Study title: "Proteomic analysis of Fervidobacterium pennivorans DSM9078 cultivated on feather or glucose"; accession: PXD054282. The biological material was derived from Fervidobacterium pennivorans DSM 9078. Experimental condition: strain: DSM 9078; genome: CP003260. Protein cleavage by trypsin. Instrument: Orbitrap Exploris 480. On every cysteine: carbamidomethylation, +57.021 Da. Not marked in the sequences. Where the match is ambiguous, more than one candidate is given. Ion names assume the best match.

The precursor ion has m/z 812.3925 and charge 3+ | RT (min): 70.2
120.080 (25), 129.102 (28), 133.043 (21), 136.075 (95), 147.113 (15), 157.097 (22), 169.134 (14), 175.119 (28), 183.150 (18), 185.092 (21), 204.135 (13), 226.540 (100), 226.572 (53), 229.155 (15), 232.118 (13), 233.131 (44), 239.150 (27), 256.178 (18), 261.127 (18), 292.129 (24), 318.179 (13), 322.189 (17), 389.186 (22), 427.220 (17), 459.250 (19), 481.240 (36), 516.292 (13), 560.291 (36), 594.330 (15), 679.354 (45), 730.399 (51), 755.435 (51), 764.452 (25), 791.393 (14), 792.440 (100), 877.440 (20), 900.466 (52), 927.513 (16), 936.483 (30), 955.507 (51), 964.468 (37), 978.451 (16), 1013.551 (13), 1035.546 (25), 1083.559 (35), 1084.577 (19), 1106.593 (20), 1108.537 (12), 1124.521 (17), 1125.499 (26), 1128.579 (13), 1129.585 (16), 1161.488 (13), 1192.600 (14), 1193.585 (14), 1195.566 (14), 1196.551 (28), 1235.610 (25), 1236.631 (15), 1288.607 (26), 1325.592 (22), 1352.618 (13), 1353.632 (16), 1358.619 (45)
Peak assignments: {"175.119": "y1 +R", "322.189": "y2 +F", "459.250": "y3 +H", "560.291": "y4 +T", "730.399": "y6 +GL", "877.440": "y7 +M(+15.99)", "964.468": "y8 +S", "1192.600": "y10 +DL", "1352.618": "y11 +C", "256.178": "b2 +VR", "516.292": "b4 +PY", "679.354": "b5 +Y", "792.440": "b6 +I", "955.507": "b7 +Y", "1083.559": "b8 +Q", "1358.619": "b10 +CD", "900.466": "y8-CH4SO", "1013.551": "y9-CH4SO", "1128.579": "y10-CH4SO", "1288.607": "y11-CH4SO", "239.150": "b2-NH3", "120.080": "b2-NH3²⁺", "927.513": "a7", "133.043": "Imm-C(cam)", "136.075": "Imm-Y", "1129.585": "y10-CH4SO M+1", "1353.632": "y11 M+1"}
Match: VRPYYIYQCDLSM(+15.99)GLTHFR, near certain
PTMs: oxidation on M13
Molecular formula: C110H163N29O30S2
Theoretical neutral mass: 2434.1562 Da
Precursor mass error: -0.2 ppm
Share of listed intensity explained: 49%
Bond coverage: 15 of 18
Source protein: L-lysine 2,3-aminomutase (Ferpe_0541, H9UAY6)
Protein positions: 286-304
Taxon: Fervidobacterium pennivorans
Order not shown by the fragments: V1-R2, P3-Y4, G14-L15
Further peaks fit a co-eluting peptide: M(+15.99)LQEAVDNLIYNGK, charge 2, m/z 812.41; its peaks: y1 147.113, y2 204.135, b2 261.127, y3 318.179, b3 389.186, y4 481.240, y8 936.483, y9 1035.546